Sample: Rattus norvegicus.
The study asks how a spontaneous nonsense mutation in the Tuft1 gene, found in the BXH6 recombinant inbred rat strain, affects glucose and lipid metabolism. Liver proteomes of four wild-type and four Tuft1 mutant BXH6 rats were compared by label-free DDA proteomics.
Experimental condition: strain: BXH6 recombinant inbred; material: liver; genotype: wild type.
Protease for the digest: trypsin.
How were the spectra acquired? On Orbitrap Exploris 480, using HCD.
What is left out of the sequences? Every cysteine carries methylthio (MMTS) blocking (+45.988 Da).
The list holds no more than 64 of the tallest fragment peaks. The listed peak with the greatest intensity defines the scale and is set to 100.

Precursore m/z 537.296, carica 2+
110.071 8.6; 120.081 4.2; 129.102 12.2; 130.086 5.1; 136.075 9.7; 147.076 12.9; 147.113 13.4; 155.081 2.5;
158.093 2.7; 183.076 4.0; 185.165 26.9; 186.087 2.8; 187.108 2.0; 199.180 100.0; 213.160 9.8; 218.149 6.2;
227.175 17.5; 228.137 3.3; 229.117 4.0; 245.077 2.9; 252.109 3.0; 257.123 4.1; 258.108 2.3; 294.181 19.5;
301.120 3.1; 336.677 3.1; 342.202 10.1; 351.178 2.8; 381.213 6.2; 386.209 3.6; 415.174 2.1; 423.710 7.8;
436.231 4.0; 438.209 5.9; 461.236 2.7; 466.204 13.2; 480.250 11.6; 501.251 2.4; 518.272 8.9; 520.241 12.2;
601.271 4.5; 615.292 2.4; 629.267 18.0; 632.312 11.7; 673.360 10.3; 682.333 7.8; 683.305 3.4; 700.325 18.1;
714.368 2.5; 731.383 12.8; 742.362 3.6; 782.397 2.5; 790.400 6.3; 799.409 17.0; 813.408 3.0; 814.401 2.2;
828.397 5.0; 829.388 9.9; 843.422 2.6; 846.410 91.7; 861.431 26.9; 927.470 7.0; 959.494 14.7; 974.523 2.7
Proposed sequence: VIATDINEAK
ID confidence: 0.85
Lower-ranked matches: VLEASIAENK (prob. 0.10)
Elemental formula: C46H80N12O17
Monoisotopic mass: 1072.5764 Da
Protein: Dehydrogenase/reductase SDR family member 6 (Bdh2, D4A1J4)
Species: Rattus norvegicus
Precursor neutral mass: 1072.577 Da
Residues whose order the peaks leave open: T4-I6, N7-E8
Fragment annotation, taking the likeliest candidate:
m/z 129.102: y1-H2O+
m/z 130.086: y1-NH3+
m/z 147.113: y1+
m/z 185.165: a2+
m/z 213.160: b2+
m/z 218.149: y2+
m/z 461.236: y4+
m/z 790.400: y7+
m/z 843.422: y8-H2O+
m/z 861.431: y8+
m/z 927.470: b9+
m/z 974.523: y9+
Apparently also in the isolation window: LIDVNHYAK, charge 2, m/z 536.79; its peaks: b2+ 227.175, b3+ 342.202, y3+ 381.213, y4+ 518.272, y5+ 632.312, y6+ 731.383, y7+ 846.410, y8+ 959.494